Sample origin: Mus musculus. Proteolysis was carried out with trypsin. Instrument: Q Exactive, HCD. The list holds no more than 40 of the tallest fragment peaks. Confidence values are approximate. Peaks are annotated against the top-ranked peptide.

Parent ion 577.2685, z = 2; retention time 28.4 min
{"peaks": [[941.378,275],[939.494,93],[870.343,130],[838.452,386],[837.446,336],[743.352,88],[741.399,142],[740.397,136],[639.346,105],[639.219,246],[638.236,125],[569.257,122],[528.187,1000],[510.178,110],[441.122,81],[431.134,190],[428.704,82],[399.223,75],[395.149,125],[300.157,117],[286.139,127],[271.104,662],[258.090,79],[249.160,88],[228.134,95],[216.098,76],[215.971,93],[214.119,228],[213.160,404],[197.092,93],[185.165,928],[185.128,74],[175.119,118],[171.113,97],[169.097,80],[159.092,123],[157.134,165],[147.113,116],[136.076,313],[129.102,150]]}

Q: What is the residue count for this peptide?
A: Residue count: 10.

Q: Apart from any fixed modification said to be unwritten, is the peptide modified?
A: Affirmative: carbamidomethylation on C8.

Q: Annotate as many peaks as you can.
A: 157.13 = internal LA-CO, 185.13 = internal LA, 185.17 = a2+, 213.16 = b2+, 228.13 = internal VQ, 258.09 = internal PC[Carbamidomethyl], 271.10 = y2+, 286.14 = internal ADV, 300.16 = internal LAD, 395.15 = internal PC[Carbamidomethyl]H, 399.22 = b4+, 431.13 = y3+, 510.18 = y4-H2O+, 528.19 = y4+, 638.24 = y5-H2O+, 639.22 = y5-NH3+, 870.34 = y7+, 941.38 = y8+

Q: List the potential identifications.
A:
1) VLADVQPC[Carbamidomethyl]HD (confidence 99%)

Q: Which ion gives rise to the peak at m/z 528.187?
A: m/z: 528.187 | Ion: y4+ | Description: the last 4 residues (PCHD), charge 1+

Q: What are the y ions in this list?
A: y2, y3, y4, y7 and y8.